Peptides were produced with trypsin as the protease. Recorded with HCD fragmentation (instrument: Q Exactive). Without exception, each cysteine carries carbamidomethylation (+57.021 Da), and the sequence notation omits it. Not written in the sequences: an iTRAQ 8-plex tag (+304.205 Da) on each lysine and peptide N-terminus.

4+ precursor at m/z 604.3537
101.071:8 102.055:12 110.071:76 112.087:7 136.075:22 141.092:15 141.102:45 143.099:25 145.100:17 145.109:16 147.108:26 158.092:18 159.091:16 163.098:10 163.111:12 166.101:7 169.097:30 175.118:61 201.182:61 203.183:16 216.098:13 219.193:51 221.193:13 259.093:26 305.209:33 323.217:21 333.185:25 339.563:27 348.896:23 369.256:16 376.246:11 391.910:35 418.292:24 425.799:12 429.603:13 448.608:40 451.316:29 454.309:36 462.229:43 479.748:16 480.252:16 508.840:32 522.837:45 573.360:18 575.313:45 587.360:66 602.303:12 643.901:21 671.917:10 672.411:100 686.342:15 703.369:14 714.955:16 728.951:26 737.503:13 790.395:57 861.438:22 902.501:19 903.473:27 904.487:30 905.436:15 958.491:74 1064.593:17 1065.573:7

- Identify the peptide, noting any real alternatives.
    KLGHELGIPASQLEASR (firm)

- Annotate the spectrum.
  175.12,y(1)
333.19,y(3)
462.23,y(4)
575.31,y(5)
703.37,y(6)
790.40,y(7)
861.44,y(8)
958.49,y(9)
479.75,y(9)++
737.50,b(1)
369.26,b(1)++
425.80,b(2)++
454.31,b(3)++
522.84,b(4)++
348.90,b(4)+++
587.36,b(5)++
391.91,b(5)+++
643.90,b(6)++
429.60,b(6)+++
672.41,b(7)++
448.61,b(7)+++
728.95,b(8)++
158.09,y(1)-NH3
686.34,y(6)-NH3
141.10,internal PA-CO
169.10,internal PA
216.10,internal SQ
101.07,imm. Q
102.06,imm. E
110.07,imm. H
112.09,imm. R-NH3
305.21,cleaved tag
480.25,y(9)++ 13C

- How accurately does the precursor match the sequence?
  m/z (calc) = 604.3548; error = -1.9 ppm.